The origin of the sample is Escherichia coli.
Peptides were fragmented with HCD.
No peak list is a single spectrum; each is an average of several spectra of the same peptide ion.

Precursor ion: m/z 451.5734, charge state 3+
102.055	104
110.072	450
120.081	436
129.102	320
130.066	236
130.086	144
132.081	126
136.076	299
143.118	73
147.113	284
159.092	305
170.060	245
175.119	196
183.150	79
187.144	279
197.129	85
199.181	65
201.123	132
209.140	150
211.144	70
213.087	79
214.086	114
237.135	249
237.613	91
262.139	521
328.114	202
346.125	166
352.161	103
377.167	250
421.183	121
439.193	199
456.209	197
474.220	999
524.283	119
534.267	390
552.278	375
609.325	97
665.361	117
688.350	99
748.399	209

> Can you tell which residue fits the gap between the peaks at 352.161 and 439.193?
The match is serine (S): gap 87.032, residue mass 87.032.

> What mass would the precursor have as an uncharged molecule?
Take the m/z, subtract 1.00728, multiply what remains by 3, and you get 1351.698 Da.

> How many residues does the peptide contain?
It contains 12 residues.

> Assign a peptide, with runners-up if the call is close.
HVDSLITIPN[Deamidated]DK, confident

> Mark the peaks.
mz,ion
110.072,Imm-H
129.102,y1-H2O
130.086,y1-NH3
147.113,y1
183.150,IP-CO internal
201.123,SL internal
209.140,a2
211.144,IP internal
213.087,PN[Deamidated] internal
237.135,b2
237.613,y4++
262.139,y2
328.114,PN[Deamidated]D internal
352.161,b3
377.167,y3
421.183,b4-H2O
439.193,b4
456.209,y4-H2O
474.220,y4
524.283,a5
534.267,b5-H2O
552.278,b5
665.361,b6
688.350,y6
748.399,b7-H2O

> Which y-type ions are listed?
y1, y2, y3, y4 and y6.